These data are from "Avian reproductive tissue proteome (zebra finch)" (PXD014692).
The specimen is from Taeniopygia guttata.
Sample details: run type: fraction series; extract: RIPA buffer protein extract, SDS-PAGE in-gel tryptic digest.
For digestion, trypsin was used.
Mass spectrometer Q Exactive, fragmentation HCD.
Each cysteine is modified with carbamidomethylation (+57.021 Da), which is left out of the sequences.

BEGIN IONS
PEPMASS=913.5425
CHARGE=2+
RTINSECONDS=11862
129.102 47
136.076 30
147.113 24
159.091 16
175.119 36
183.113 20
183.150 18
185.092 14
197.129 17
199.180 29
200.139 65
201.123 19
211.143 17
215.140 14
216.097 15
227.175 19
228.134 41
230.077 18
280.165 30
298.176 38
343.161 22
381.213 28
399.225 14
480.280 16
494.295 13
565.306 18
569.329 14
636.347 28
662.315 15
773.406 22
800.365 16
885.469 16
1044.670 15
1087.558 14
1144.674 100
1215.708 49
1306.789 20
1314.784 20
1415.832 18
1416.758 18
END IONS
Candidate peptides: {"LPSLTVAPGQTIQFLLK": "90%"}
PTMs: none | Molecular formula: C86H144N20O23 | Calculated mass: 1825.0713 Da | Explained intensity: 40% | Backbone bonds with an ion: 7 of 16 | From protein: NHL repeat-containing protein 2 (NHLRC2, H0ZKU8) | Location: 600-616 | Taxon: Taeniopygia guttata | Residues whose order the peaks leave open: L1-P2, P8-L16
Peak identities: 129.102 (y1-18), 147.113 (y1), 183.150 (a2), 211.143 (b2), 280.165 (b3-18), 298.176 (b3), 399.225 (int(PSLT)), 494.295 (b5-18), 569.329 (int(PSLTVA)), 1144.674 (y10), 1215.708 (y11), 1314.784 (y12), 1415.832 (y13)